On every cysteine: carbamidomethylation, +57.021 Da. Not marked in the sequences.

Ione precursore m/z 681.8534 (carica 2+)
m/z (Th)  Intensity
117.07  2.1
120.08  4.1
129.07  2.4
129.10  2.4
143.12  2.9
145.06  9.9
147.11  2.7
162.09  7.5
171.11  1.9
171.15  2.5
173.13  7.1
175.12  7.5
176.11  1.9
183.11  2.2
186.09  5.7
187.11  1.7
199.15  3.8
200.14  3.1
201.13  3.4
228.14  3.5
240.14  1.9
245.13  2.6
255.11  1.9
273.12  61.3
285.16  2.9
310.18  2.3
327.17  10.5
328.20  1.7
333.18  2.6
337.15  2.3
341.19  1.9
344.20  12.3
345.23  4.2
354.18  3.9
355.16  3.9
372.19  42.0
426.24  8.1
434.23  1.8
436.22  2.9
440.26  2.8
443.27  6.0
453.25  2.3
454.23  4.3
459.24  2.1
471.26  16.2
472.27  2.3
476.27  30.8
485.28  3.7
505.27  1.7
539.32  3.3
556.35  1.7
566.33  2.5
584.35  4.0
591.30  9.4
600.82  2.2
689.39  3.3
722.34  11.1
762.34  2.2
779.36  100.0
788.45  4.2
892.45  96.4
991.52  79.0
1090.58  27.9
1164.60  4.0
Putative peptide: SGQVVLGMDMGLR (99%)
Modifications: none
Formula: C56H99N17O18S2
Mass error: +9.3 ppm
Intensity explained: 86%
Protein match: Peptidyl-prolyl cis-trans isomerase FKBP9 (FKBP9, O95302)
Position in protein: 422-434
Observed mass: 1361.692 Da
Residues whose order the peaks leave open: S1-G2, G11-L12
Interpreted peaks: 779.36: y7; 892.45: y8; 991.52: y9; 273.12: b3; 372.19: b4; 476.27: y4; 1090.58: y10; 471.26: b5; 344.20: a4; 722.34: y6; 145.06: b2; 591.30: y5; 175.12: y1; 443.27: a5; 186.09: int. GQ; 454.23: b5-NH3; 345.23: y3; 584.35: b6; 354.18: b4-H2O; 355.16: b4-NH3; 199.15: int. VV; 228.14: int. QV; 200.14: int. QV-CO; 143.12: int. LG-CO; 285.16: int. GQV; 245.13: a3; 171.15: int. VV-CO; 566.33: b6-H2O; 453.25: b5-H2O; 762.34: y7-NH3; 600.82: y11-H2O²⁺; 459.24: y4-NH3; 117.07: a2; 255.11: b3-H2O; 171.11: int. LG; 328.20: y3-NH3; 556.35: a6

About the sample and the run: Sample from Homo sapiens. Fragmentation: HCD.